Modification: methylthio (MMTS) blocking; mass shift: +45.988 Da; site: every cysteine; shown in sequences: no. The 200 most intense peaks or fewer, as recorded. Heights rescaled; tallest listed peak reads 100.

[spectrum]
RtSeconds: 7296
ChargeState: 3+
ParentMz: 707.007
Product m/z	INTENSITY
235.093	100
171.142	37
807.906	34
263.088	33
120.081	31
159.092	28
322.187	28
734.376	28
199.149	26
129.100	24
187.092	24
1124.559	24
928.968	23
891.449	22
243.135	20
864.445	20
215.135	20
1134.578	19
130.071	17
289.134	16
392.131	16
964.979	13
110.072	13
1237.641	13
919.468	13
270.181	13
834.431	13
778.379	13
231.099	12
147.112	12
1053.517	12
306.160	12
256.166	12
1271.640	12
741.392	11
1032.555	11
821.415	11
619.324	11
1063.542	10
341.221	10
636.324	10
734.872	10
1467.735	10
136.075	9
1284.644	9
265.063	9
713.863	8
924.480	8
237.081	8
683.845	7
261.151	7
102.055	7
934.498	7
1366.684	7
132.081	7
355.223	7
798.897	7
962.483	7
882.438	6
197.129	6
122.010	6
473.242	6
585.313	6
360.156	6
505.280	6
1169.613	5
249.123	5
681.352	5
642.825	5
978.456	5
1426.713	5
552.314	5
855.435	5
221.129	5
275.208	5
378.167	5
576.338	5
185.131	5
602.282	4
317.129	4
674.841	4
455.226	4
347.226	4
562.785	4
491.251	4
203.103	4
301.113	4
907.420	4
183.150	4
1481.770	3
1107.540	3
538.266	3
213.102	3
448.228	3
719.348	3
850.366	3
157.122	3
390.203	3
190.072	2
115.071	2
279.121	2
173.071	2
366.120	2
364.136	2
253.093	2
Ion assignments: Imm-E = 102.06; Imm-F = 120.08; a1 = 122.01; Imm-Y = 136.08; y1 = 147.11; a2 = 235.09; b2 = 263.09; y2 = 275.21; internal FTE-18 = 360.16; a3 = 364.14; internal FTE = 378.17; internal ELF = 390.20; b3 = 392.13; internal ELFT = 491.25; y4 = 552.31; y9^2+ = 562.79; y10^2+ = 619.32; y11-18^2+ = 674.84; y5 = 681.35; y11^2+ = 683.85; y12^2+ = 734.38; y12^2+ iso1 = 734.87; y13-18^2+ = 798.90; y13^2+ = 807.91; y14-18^2+ = 855.44; y14^2+ = 864.45; y7 = 924.48; y15^2+ = 928.97; y8 = 1053.52; y9-17 = 1107.54; y9 = 1124.56; y10 = 1237.64; y11 = 1366.68; y12 = 1467.74
Candidate: CLELFTELAEDKENYKK
Match probability: 99%
Modifications: only the fixed ones; Formula: C93H147N21O31S2; Calculated monoisotopic mass: 2118.0013 Da; Explained intensity: 42%; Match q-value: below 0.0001; Stretches of unproven order: C1-L2, D11-K12, N14-Y15

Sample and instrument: The sample was taken from Gallus gallus. Sample details: strain: specific-pathogen-free White Leghorn; material: spleen; time: 4 days post-infection. Digestion was done with trypsin. Instrument: Q Exactive.